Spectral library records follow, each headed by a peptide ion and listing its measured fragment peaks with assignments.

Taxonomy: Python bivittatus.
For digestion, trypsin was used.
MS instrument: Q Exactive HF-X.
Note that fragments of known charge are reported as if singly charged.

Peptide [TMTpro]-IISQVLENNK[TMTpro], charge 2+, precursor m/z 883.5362
1766.064[1000] [p]
1749.040[145]
1721.046[27]
1609.944[669]
1604.927[340]
1592.920[171]
1587.909[81]
1536.904[54]
1461.856[37]
1348.775[157] [y9]
1332.757[41]
1315.749[72] [b9]
1235.691[177] [y8]
1218.661[35] [y8-NH3]
1201.709[61] [b8]
1148.659[41] [y7]
1131.633[32] [y7-NH3]
1087.669[155] [b7]
1020.602[110] [y6]
958.625[165] [b6]
921.533[215] [y5]
874.531[35] [p-H2O^2]
845.541[286] [b5]
817.547[44] [a5]
808.448[172] [y4]
746.473[226] [b4]
728.462[65] [b4-H2O]
718.478[42] [a4]
679.406[216] [y3]
635.441[27]
618.414[105] [b3]
565.363[110] [y2]
531.383[259] [b2]
451.320[151] [y1]
418.298[525] [b1]
390.303[187] [a1]
388.288[74]
305.214[198] [intact tag]
233.180[60]
230.170[165]
Confidence: very strong, 99%